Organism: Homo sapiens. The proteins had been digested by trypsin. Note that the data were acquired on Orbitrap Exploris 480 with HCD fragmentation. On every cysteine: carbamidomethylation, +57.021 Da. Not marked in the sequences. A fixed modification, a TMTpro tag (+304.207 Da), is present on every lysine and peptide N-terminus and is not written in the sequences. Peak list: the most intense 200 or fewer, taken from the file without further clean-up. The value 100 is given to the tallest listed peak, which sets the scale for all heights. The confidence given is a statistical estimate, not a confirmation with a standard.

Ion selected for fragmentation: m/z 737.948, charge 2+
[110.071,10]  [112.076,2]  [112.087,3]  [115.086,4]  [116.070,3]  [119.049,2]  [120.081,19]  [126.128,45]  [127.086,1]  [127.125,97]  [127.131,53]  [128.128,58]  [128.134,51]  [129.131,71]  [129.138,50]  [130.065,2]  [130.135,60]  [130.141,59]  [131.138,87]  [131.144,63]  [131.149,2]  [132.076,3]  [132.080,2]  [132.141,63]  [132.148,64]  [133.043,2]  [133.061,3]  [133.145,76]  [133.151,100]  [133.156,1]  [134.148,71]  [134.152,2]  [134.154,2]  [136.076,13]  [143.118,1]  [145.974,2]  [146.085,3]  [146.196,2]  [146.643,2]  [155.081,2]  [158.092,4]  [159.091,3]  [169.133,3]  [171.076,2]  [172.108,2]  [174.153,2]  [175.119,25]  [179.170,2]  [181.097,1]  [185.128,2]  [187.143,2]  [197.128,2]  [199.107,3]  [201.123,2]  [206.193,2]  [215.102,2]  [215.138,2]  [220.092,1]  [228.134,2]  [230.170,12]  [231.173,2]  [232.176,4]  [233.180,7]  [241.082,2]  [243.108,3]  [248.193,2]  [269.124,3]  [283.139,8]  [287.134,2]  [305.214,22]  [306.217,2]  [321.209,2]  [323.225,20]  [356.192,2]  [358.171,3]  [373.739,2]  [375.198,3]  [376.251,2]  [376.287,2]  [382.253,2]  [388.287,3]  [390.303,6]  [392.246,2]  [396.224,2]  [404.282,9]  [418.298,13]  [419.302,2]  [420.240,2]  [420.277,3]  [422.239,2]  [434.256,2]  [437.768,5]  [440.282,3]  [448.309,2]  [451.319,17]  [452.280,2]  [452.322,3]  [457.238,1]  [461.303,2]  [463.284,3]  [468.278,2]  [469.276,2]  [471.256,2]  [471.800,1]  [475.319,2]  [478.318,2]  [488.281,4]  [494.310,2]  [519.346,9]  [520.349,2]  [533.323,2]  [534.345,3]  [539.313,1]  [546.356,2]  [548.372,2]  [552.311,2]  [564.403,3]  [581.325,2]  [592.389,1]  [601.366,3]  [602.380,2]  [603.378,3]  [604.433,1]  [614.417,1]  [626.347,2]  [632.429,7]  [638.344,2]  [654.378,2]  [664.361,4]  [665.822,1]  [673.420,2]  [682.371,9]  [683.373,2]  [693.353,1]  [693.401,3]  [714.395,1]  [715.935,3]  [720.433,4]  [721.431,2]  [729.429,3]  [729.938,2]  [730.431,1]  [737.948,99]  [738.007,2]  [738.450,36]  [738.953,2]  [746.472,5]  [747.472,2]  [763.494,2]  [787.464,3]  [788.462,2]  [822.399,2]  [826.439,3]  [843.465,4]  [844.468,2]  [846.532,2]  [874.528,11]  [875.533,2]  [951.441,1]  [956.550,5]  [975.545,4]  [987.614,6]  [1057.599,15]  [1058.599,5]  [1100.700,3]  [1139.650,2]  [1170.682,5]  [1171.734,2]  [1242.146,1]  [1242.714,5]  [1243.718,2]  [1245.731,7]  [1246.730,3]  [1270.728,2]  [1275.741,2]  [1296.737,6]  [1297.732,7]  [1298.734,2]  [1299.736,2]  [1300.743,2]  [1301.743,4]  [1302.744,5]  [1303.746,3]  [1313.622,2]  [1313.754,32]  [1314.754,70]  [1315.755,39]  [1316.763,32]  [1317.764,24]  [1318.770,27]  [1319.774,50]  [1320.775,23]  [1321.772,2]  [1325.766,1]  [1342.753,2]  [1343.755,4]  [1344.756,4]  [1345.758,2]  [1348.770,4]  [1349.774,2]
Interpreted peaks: 133.151 -> tag reporter, 737.948 -> precursor(2+), 127.125 -> tag reporter, 131.138 -> tag reporter, 133.145 -> tag reporter, 129.131 -> tag reporter, 134.148 -> tag reporter, 132.148 -> tag reporter, 132.141 -> tag reporter, 131.144 -> tag reporter, 130.135 -> tag reporter, 130.141 -> tag reporter, 128.128 -> tag reporter, 127.131 -> tag reporter, 128.134 -> tag reporter, 129.138 -> tag reporter, 126.128 -> tag reporter, 738.450 -> precursor(2+) M+1, 175.119 -> y1, 305.214 -> whole tag, 1057.599 -> y9, 418.298 -> b1, 874.528 -> b5, 519.346 -> b2, 632.429 -> b3, 987.614 -> b6, 390.303 -> a1, 956.550 -> y8, 1058.599 -> y9 M+1, 746.472 -> b4, 843.465 -> y7, 158.092 -> y1-NH3, 488.281 -> y4, 729.429 -> y6, 112.087 -> immonium R-NH3, 826.439 -> y7-NH3, 375.198 -> y3, 358.171 -> y3-NH3, 1100.700 -> b7, 601.366 -> y5, 356.192 -> internal INQ, 419.302 -> b1 M+1, 131.149 -> tag reporter, 422.239 -> y7(2+), 134.152 -> tag reporter, 875.533 -> b5 M+1, 738.953 -> precursor(2+) M+2, 1171.734 -> b8, 520.349 -> b2 M+1, 287.134 -> y2-NH3, 469.276 -> internal INQL, 134.154 -> tag reporter, 471.256 -> y4-NH3, 846.532 -> a5, 306.217 -> whole tag M+1, 844.468 -> y7 M+1, 747.472 -> b4 M+1, 457.238 -> internal TINQ, 614.417 -> b3-H2O, 133.156 -> tag reporter, 730.431 -> y6 M+1, 604.433 -> a3
Putative peptide: LTINQLLAER (prob. 99%)
PTMs: only the fixed ones
Monoisotopic mass: 1473.8840 Da
Intensity explained: 66%
Protein's organism: Homo sapiens
Neutral mass: 1473.881 Da
Cleavage: one end was not made by the enzyme